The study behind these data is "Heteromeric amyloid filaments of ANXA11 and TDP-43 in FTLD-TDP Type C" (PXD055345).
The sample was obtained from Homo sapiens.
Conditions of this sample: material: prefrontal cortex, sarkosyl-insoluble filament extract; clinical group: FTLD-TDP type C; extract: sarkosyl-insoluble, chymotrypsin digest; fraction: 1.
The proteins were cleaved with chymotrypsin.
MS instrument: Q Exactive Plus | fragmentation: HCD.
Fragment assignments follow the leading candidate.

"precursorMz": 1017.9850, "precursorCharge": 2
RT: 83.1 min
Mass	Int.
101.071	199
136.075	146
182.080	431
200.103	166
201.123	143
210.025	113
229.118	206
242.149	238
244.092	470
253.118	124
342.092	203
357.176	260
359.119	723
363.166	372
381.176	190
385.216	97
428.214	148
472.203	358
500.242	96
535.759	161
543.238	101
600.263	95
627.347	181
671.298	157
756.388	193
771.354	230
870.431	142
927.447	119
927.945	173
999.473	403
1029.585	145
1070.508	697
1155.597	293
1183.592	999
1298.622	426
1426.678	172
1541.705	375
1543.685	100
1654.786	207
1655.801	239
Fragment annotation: y1+ +Y = 182.08 | y2+ +A = 253.12 | y3+ +Q = 381.18 | b2+ +LD = 229.12 | b3+ +R = 385.22 | b5+ +LE = 627.35 | b6+ +E = 756.39 | b7+ +N = 870.43 | b8+ +E = 999.47 | b8++ = 500.24 | b9+ +A = 1070.51 | b9++ = 535.76 | b10+ +I = 1183.59 | b11+ +D = 1298.62 | b12+ +Q = 1426.68 | b13+ +D = 1541.71 | b13++ = 771.35 | b14+ +L = 1654.79 | b16++ +QA = 927.45 | y3-H2O+ = 363.17 | a2+ = 201.12 | a10+ = 1155.60 | int. QA = 200.10 | int. LQ = 242.15 | int. EN = 244.09 | int. IDQ = 357.18 | int. DQD = 359.12 | int. NEAI = 428.21 | int. IDQD = 472.20 | imm. Q = 101.07 | imm. Y = 136.08 | b16++ 13C = 927.95 | b14+ 13C = 1655.80
Proposed sequence: LDRLEENEAIDQDLQAY, almost certain
PTMs: none; Theoretical neutral mass: 2033.9542 Da; Share of listed intensity explained: 91%; Bond coverage: 14 of 16; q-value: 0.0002; Protein: Protein TANC2 (TANC2, Q9HCD6); Taxon: Homo sapiens